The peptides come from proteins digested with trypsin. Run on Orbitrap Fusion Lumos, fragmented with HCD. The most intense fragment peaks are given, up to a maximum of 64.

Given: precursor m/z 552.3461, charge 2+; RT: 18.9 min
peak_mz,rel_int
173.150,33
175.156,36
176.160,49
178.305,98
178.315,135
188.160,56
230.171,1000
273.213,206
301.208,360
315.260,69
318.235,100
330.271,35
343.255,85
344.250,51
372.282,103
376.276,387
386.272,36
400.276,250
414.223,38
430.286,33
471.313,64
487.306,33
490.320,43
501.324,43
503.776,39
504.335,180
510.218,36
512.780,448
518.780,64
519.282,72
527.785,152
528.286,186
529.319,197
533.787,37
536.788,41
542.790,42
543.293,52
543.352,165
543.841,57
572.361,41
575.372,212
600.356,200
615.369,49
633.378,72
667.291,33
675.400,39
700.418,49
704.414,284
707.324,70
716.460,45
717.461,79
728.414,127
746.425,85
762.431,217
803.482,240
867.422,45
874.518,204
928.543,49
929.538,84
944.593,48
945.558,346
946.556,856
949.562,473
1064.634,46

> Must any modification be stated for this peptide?
Yes. The peptide carries the following: a TMT 6/10/11-plex tag on the N-terminus and a TMT 6/10/11-plex tag on K7.

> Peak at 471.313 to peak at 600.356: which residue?
Observed difference: 129.043. Matching residue: glutamate (E). Residue mass: 129.043.

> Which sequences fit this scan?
{"[TMT6plex]-AVAEGAK[TMT6plex]": "high"}

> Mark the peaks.
376.276 -> y1, 504.335 -> y3, 633.378 -> y4, 704.414 -> y5, 803.482 -> y6, 301.208 -> b1, 400.276 -> b2, 471.313 -> b3, 600.356 -> b4, 728.414 -> b6, 430.286 -> y2-NH3, 487.306 -> y3-NH3, 615.369 -> y4-H2O, 273.213 -> a1, 372.282 -> a2, 572.361 -> a4, 700.418 -> a6, 230.171 -> cleaved tag

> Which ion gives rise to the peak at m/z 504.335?
For m/z 504.335, the assignment is y3: the last 3 residues (GAK), charge 1+.

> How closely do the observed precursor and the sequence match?
The calculated m/z comes out at 552.3449, for an error of +2.2 ppm.

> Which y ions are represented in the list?
y1, y3, y4, y5 and y6.

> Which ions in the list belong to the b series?
b1, b2, b3, b4 and b6.